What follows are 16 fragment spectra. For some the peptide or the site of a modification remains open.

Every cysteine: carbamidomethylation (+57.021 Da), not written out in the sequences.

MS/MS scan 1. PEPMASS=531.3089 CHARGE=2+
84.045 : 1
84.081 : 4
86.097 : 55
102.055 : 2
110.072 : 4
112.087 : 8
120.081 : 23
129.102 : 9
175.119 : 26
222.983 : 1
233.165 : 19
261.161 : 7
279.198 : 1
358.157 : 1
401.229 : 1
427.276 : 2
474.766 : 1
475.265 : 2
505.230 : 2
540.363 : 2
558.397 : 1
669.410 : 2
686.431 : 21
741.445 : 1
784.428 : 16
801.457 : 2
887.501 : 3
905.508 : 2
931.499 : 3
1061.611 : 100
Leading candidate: LFDELLRR
Probability: 0.99
Molecular formula: C48H80N14O13; Matched intensity: 92%
Annotated peaks: 175.119 -> y1 | 279.198 -> y4 2+ | 686.431 -> y5 | 801.457 -> y6 | 401.229 -> y6 2+ | 474.766 -> y7 2+ | 261.161 -> b2 | 505.230 -> b4 | 887.501 -> b7 | 427.276 -> y3-NH3 | 540.363 -> y4-NH3 | 669.410 -> y5-NH3 | 784.428 -> y6-NH3 | 931.499 -> y7-NH3 | 233.165 -> a2 | 1061.611 -> precursor | 84.045 -> Imm-E-H2O | 86.097 -> Imm-L/I | 102.055 -> Imm-E | 112.087 -> Imm-R-NH3 | 120.081 -> Imm-F

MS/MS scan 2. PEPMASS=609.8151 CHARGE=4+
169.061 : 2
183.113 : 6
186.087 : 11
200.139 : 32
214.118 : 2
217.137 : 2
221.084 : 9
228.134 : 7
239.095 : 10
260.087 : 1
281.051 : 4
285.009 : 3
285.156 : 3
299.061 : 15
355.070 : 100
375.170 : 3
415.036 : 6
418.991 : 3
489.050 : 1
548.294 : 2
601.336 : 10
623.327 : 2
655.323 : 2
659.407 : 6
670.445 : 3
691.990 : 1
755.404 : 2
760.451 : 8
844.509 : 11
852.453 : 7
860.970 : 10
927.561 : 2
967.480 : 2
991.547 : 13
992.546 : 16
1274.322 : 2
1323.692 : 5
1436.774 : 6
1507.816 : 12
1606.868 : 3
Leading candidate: NAGTGDSINVAIIDKDGYRELSK
Probability: 0.90
Molecular formula: C103H170N30O38; Matched intensity: 17%
Annotated peaks: 852.453 -> y7 | 967.480 -> y8 | 548.294 -> y9 2+ | 1323.692 -> y11 | 1436.774 -> y12 | 1507.816 -> y13 | 1606.868 -> y14 | 860.970 -> y15 2+ | 186.087 -> b2 | 169.061 -> b2-NH3

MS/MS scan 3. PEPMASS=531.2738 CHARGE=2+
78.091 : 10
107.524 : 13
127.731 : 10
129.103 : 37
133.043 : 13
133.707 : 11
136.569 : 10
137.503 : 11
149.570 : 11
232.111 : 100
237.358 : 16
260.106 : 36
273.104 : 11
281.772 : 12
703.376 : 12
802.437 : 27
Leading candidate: CVVITGAGER
Probability: 0.60
Alternative assignments: other 0.40
Annotated peaks: 703.376 -> y7 | 802.437 -> y8 | 260.106 -> b2 | 133.043 -> a1 | 232.111 -> a2

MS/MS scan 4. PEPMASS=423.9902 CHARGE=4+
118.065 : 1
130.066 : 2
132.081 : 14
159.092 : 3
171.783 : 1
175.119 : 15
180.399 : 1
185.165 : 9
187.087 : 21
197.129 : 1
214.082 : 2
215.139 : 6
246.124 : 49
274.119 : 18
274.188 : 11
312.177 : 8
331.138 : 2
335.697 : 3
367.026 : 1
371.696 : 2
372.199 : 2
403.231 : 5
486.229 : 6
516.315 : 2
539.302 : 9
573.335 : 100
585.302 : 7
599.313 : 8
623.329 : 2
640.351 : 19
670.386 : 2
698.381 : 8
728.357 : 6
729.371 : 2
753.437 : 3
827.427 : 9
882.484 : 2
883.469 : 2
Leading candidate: IVDRDVIEITNLHR
Probability: 0.99
Molecular formula: C73H125N23O23; Matched intensity: 25%
Annotated peaks: 175.119 -> y1 | 312.177 -> y2 | 539.302 -> y4 | 640.351 -> y5 | 753.437 -> y6 | 882.484 -> y7 | 599.313 -> b5 | 698.381 -> b6 | 623.329 -> y5-NH3 | 185.165 -> a2 | 670.386 -> a6 | 486.229 -> int. VDRD

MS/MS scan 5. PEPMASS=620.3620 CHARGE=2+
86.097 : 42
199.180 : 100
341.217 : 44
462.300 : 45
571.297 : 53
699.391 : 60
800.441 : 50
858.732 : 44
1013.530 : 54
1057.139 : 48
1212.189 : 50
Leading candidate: ILNVTKNPANR
Probability: 0.99
Molecular formula: C53H94N18O16; Matched intensity: 59%
Annotated peaks: 571.297 -> y5 | 699.391 -> y6 | 800.441 -> y7 | 341.217 -> b3 | 199.180 -> a2 | 86.097 -> Imm-L/I

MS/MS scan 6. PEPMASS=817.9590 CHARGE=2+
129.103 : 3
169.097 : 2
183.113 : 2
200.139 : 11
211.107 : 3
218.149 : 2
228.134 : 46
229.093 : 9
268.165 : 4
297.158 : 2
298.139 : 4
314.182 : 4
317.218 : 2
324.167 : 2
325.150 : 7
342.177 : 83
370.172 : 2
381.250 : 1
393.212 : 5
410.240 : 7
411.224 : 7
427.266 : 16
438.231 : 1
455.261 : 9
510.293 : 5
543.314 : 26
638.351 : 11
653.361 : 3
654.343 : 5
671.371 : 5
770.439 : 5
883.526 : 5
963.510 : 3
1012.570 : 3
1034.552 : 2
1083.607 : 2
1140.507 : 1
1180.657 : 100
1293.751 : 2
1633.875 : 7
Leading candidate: INNIPAELVQPEVAK
Probability: 0.99
Molecular formula: C73H123N19O23; Matched intensity: 91%
Annotated peaks: 218.149 -> y2 | 317.218 -> y3 | 543.314 -> y5 | 671.371 -> y6 | 770.439 -> y7 | 883.526 -> y8 | 1012.570 -> y9 | 1083.607 -> y10 | 1180.657 -> y11 | 1293.751 -> y12 | 228.134 -> b2 | 342.177 -> b3 | 455.261 -> b4 | 129.103 -> y1-H2O | 653.361 -> y6-H2O | 654.343 -> y6-NH3 | 211.107 -> b2-NH3 | 324.167 -> b3-H2O | 325.150 -> b3-NH3 | 438.231 -> b4-NH3 | 200.139 -> a2 | 314.182 -> a3 | 427.266 -> a4 | 169.097 -> int. PA | 229.093 -> int. NN | 298.139 -> int. PAE | 411.224 -> int. IPAE | 510.293 -> int. PAELV | 638.351 -> int. PAELVQ

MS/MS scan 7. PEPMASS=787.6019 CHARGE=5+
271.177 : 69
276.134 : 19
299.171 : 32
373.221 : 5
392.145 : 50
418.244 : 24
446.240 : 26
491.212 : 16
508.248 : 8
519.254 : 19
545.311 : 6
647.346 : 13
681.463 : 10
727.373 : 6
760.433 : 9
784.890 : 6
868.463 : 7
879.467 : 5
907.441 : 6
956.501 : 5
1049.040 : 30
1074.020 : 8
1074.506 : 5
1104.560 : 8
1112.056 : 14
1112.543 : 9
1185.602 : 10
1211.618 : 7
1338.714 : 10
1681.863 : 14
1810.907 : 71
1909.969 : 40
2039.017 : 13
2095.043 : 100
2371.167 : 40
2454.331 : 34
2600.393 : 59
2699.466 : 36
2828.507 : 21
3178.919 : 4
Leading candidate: AGGLFVAIGHEPNTSIFQGQVELDDKGYMVLKENTR
Probability: 0.90
Molecular formula: C174H273N47O55S; Matched intensity: 56%
Annotated peaks: 519.254 -> y4 | 647.346 -> y5 | 760.433 -> y6 | 1338.714 -> y11 | 727.373 -> y12 2+ | 784.890 -> y13 2+ | 1681.863 -> y14 | 1810.907 -> y15 | 1909.969 -> y16 | 2095.043 -> y18 | 1112.056 -> y19 2+ | 1185.602 -> y20 2+ | 299.171 -> b4 | 446.240 -> b5 | 545.311 -> b6 | 271.177 -> a4 | 418.244 -> a5 | 276.134 -> int. FQ

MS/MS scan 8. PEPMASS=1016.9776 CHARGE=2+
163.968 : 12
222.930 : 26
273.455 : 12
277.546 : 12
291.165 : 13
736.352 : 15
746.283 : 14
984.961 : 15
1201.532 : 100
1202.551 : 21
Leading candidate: ASSLTQMIGSSYASKDDSGK
Probability: 0.60
Alternative assignments: other 0.40
Annotated peaks: 291.165 -> y3 | 736.352 -> y7 | 1201.532 -> y12

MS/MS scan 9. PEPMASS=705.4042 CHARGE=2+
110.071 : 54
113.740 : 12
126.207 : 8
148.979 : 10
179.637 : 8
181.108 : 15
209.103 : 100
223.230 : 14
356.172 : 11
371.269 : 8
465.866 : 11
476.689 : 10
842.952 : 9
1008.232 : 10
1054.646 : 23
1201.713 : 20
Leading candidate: HAFVNITPQVRK
Probability: 0.60
Alternative assignments: other 0.40
Annotated peaks: 1054.646 -> y9 | 1201.713 -> y10 | 209.103 -> b2 | 356.172 -> b3 | 181.108 -> a2 | 110.071 -> Imm-H

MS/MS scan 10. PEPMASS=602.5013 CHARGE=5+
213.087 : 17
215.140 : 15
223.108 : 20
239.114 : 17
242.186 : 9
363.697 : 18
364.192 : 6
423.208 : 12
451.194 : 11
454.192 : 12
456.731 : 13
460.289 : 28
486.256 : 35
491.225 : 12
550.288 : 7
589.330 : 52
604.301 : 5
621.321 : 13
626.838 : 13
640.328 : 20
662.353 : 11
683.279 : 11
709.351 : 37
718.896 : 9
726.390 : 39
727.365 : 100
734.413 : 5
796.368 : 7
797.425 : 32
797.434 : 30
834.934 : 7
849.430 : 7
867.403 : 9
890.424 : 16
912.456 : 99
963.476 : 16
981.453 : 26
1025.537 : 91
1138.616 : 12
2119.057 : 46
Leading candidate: LKEDPGSYPDTHTMLANLLDAHEATIR
Probability: 0.99
Molecular formula: C130H206N36O44S; Matched intensity: 80%
Annotated peaks: 460.289 -> y4 | 589.330 -> y5 | 726.390 -> y6 | 363.697 -> y6 2+ | 797.425 -> y7 | 912.456 -> y8 | 456.731 -> y8 2+ | 1025.537 -> y9 | 1138.616 -> y10 | 626.838 -> y11 2+ | 662.353 -> y12 2+ | 718.896 -> y13 2+ | 834.934 -> y15 2+ | 2119.057 -> y19 | 242.186 -> b2 | 486.256 -> b4 | 640.328 -> b6 | 727.365 -> b7 | 890.424 -> b8 | 709.351 -> b7-H2O | 213.087 -> int. DP | 215.140 -> int. TI | 239.114 -> int. TH | 451.194 -> int. PDTH | 683.279 -> int. PDTHTM

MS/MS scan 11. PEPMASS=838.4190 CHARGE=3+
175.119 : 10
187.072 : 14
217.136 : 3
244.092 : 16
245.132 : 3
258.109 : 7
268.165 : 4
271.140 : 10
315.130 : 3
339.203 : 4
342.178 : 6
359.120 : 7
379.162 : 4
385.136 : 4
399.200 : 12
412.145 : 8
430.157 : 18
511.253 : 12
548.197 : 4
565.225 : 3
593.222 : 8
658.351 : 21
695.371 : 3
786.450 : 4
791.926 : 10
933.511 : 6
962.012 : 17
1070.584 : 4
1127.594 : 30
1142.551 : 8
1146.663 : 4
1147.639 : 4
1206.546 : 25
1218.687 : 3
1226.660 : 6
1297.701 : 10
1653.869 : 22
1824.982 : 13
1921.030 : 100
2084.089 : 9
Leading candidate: ADAGDYPGIAGDIAVGHFKPVASER
Probability: 0.99
Molecular formula: C111H169N31O36; Matched intensity: 73%
Annotated peaks: 175.119 -> y1 | 658.351 -> y6 | 786.450 -> y7 | 933.511 -> y8 | 1070.584 -> y9 | 1127.594 -> y10 | 1226.660 -> y11 | 1297.701 -> y12 | 791.926 -> y15 2+ | 1653.869 -> y16 | 1921.030 -> y19 | 2084.089 -> y20 | 187.072 -> b2 | 258.109 -> b3 | 315.130 -> b4 | 430.157 -> b5 | 593.222 -> b6 | 412.145 -> b5-H2O | 565.225 -> a6 | 244.092 -> int. DAG | 268.165 -> int. PGI | 339.203 -> int. PGIA | 359.120 -> int. DAGD | 511.253 -> int. PGIAGD

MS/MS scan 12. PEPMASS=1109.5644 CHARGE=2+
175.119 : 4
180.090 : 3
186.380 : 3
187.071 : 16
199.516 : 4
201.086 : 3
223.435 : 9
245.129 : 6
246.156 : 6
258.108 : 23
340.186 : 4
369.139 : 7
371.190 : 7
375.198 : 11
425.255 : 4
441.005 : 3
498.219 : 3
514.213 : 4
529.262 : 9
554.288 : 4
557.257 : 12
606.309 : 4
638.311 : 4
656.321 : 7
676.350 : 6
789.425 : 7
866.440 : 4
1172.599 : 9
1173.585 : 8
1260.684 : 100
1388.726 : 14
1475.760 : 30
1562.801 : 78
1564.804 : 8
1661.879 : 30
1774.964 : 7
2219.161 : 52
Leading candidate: GEGEALVSSQPINFLAMVEAR
Probability: 0.99
Molecular formula: C96H156N26O32S; Matched intensity: 73%
Annotated peaks: 175.119 -> y1 | 246.156 -> y2 | 375.198 -> y3 | 676.350 -> y6 | 789.425 -> y7 | 1260.684 -> y11 | 1388.726 -> y12 | 1475.760 -> y13 | 1562.801 -> y14 | 1661.879 -> y15 | 1774.964 -> y16 | 187.071 -> b2 | 557.257 -> b6 | 656.321 -> b7 | 638.311 -> b7-H2O | 529.262 -> a6 | 201.086 -> int. EA | 258.108 -> int. GEA | 371.190 -> int. GEAL

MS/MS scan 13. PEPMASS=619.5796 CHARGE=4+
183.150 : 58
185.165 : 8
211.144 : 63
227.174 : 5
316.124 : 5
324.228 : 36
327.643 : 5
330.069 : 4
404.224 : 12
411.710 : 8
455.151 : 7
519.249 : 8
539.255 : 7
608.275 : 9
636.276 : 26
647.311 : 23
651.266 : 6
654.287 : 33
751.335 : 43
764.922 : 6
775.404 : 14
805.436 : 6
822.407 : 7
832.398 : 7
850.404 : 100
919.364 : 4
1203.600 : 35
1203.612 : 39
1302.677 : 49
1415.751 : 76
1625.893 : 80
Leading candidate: KAHSDDPVPLLVSGNGIKQDASAR
Probability: 0.99
Molecular formula: C105H175N33O36; Matched intensity: 90%
Annotated peaks: 404.224 -> y4 | 519.249 -> y5 | 647.311 -> y6 | 775.404 -> y7 | 1203.612 -> y12 | 1302.677 -> y13 | 1415.751 -> y14 | 764.922 -> y15 2+ | 1625.893 -> y16 | 539.255 -> b5 | 654.287 -> b6 | 327.643 -> b6 2+ | 751.335 -> b7 | 850.404 -> b8 | 636.276 -> b6-H2O | 832.398 -> b8-H2O | 822.407 -> a8 | 183.150 -> int. PL-CO | 211.144 -> int. PL | 227.174 -> int. LL | 316.124 -> int. SGNG | 324.228 -> int. PLL | 455.151 -> int. HSDD

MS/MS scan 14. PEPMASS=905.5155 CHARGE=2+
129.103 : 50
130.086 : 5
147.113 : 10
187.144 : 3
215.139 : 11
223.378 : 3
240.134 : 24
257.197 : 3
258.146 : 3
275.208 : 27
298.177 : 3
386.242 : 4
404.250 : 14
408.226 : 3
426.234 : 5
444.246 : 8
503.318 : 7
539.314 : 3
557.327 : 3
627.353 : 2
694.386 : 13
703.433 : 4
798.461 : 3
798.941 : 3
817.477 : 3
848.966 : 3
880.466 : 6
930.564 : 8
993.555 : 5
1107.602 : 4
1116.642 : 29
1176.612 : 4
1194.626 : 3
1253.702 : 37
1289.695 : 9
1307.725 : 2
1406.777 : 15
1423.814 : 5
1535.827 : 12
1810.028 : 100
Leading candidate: ITTAGIHWLNSIVEKK
Probability: 0.99
Molecular formula: C83H136N22O23; Matched intensity: 98%
Annotated peaks: 147.113 -> y1 | 275.208 -> y2 | 404.250 -> y3 | 503.318 -> y4 | 703.433 -> y6 | 817.477 -> y7 | 930.564 -> y8 | 1116.642 -> y9 | 1253.702 -> y10 | 627.353 -> y10 2+ | 1423.814 -> y12 | 848.966 -> y15 2+ | 215.139 -> b2 | 444.246 -> b5 | 557.327 -> b6 | 694.386 -> b7 | 880.466 -> b8 | 993.555 -> b9 | 1107.602 -> b10 | 1194.626 -> b11 | 1307.725 -> b12 | 1406.777 -> b13 | 1535.827 -> b14 | 129.103 -> y1-H2O | 130.086 -> y1-NH3 | 257.197 -> y2-H2O | 386.242 -> y3-H2O | 298.177 -> b3-H2O | 426.234 -> b5-H2O | 539.314 -> b6-H2O | 1176.612 -> b11-H2O | 1289.695 -> b12-H2O | 187.144 -> a2 | 1810.028 -> precursor | 240.134 -> int. EK-H2O | 258.146 -> int. EK

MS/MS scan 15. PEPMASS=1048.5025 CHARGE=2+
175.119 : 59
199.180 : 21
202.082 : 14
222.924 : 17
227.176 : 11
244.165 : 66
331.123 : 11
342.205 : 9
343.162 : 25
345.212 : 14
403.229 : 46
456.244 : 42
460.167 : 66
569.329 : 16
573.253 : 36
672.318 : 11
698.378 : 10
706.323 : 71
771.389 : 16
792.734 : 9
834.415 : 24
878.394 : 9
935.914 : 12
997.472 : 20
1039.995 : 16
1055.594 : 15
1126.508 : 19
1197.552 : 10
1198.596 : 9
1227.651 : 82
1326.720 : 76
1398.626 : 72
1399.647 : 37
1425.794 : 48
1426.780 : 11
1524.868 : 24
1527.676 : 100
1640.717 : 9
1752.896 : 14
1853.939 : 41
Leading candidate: LLDNLESNAEYKGMDLDR
Probability: 0.99
Molecular formula: C88H142N24O33S; Matched intensity: 49%
Annotated peaks: 175.119 -> y1 | 403.229 -> y3 | 706.323 -> y6 | 834.415 -> y7 | 997.472 -> y8 | 1126.508 -> y9 | 1197.552 -> y10 | 1398.626 -> y12 | 1527.676 -> y13 | 227.176 -> b2 | 342.205 -> b3 | 456.244 -> b4 | 569.329 -> b5 | 698.378 -> b6 | 199.180 -> a2 | 1039.995 -> precursor-NH3 2+ | 202.082 -> int. SN | 331.123 -> int. ESN | 343.162 -> int. LDN

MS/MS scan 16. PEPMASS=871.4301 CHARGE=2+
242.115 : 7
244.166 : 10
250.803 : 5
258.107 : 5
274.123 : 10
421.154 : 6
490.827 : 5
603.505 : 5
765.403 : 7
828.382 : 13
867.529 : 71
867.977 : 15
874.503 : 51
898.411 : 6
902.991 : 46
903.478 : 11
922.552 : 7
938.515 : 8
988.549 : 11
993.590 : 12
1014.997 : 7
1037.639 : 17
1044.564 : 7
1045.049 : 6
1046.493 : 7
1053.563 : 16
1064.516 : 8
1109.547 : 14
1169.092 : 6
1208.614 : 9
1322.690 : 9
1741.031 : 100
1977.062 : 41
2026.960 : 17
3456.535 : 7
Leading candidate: MAAM(ox)LVNEFTEQTIK
Probability: 0.85
Alternative assignments: other 0.15
Molecular formula: C75H124N18O25S2; Matched intensity: 7%
Annotated peaks: 1109.547 -> y9 | 1208.614 -> y10 | 274.123 -> b3 | 421.154 -> b4

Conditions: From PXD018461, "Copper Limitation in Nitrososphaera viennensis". Biological source: Nitrososphaera viennensis EN76. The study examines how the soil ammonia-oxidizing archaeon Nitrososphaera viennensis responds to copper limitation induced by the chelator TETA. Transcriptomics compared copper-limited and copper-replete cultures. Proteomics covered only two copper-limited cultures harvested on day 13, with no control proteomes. The enzyme used for digestion was trypsin. Instrument: Q Exactive Plus. Fragment peaks have been charge-reduced to 1+ wherever their charge could be determined.